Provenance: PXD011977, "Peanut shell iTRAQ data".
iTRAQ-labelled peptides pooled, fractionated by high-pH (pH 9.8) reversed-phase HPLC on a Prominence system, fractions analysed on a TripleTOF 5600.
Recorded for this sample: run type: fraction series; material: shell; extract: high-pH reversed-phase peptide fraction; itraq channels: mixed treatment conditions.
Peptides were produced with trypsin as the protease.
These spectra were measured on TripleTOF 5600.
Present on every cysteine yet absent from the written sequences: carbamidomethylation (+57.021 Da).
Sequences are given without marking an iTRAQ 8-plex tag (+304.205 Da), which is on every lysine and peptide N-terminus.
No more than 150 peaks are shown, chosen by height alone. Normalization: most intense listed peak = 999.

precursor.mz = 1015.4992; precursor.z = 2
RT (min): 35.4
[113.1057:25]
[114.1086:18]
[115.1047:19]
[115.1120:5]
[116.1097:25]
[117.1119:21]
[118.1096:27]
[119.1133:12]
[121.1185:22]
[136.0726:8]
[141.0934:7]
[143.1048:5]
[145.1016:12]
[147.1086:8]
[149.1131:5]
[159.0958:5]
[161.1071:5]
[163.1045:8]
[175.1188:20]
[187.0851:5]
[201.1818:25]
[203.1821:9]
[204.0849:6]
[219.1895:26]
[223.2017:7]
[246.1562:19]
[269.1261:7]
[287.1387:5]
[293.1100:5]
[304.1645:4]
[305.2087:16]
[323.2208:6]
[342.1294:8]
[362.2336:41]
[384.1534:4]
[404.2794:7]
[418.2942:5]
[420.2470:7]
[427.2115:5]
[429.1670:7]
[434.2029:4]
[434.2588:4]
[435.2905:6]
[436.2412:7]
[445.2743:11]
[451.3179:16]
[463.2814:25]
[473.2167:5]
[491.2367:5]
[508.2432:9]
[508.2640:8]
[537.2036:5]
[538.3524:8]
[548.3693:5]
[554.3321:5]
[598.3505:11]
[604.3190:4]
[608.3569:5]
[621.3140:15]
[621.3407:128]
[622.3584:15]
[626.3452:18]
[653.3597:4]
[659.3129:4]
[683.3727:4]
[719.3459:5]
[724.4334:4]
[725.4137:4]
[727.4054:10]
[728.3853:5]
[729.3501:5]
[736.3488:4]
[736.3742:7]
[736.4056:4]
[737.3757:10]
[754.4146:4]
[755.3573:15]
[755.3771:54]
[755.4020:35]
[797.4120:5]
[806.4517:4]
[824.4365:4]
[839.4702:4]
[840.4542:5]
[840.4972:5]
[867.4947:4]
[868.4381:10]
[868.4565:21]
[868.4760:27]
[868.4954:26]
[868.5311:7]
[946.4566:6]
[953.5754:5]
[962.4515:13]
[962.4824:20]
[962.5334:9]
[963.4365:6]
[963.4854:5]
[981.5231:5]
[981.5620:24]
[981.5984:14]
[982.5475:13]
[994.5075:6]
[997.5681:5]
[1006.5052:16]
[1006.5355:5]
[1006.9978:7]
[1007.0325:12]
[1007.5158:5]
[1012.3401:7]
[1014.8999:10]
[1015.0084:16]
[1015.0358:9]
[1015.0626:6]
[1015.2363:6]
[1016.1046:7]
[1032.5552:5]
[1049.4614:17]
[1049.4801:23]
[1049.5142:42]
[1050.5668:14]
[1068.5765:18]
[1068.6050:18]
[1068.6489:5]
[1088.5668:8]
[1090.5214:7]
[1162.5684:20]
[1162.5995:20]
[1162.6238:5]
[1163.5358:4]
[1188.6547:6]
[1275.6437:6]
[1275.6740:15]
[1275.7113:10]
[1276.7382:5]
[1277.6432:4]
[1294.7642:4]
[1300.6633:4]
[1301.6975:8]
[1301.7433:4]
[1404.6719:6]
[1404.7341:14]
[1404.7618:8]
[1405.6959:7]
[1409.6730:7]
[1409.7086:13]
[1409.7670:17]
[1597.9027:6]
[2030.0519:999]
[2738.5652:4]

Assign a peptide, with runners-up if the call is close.
GTYEIISPEDIGFER
Confidence: 0.99

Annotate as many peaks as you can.
113.1057 reporter ion, 114.1086 reporter ion, 115.1047 reporter ion, 115.1120 reporter ion, 116.1097 reporter ion, 117.1119 reporter ion, 118.1096 reporter ion, 119.1133 reporter ion, 121.1185 reporter ion, 136.0726 immonium Y, 175.1188 y1, 287.1387 y2-NH3, 304.1645 y2, 342.1294 internal PED, 362.2336 b1, 434.2029 y3-NH3, 435.2905 a2, 445.2743 b2-H2O, 463.2814 b2, 473.2167 y8-NH3^2, 508.2432 y4, 598.3505 a3, 604.3190 y5-NH3, 621.3407 y5, 626.3452 b3, 719.3459 y6-NH3, 736.3742 y6, 737.3757 b4-H2O, 755.3771 b4, 868.4760 b5, 962.4515 y8, 981.5620 b6, 1006.5052 p-H2O^2, 1049.4801 y9, 1050.5668 b7-H2O, 1068.5765 b7, 1162.5684 y10, 1275.6740 y11, 1404.6719 y12, 1409.7086 b10

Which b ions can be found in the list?
b1, b2, b3, b4, b5, b6, b7 and b10.

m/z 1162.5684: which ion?
The ion y10 gives the peak at m/z 1162.5684; it corresponds to the last 10 residues (ISPEDIGFER), charge 1+.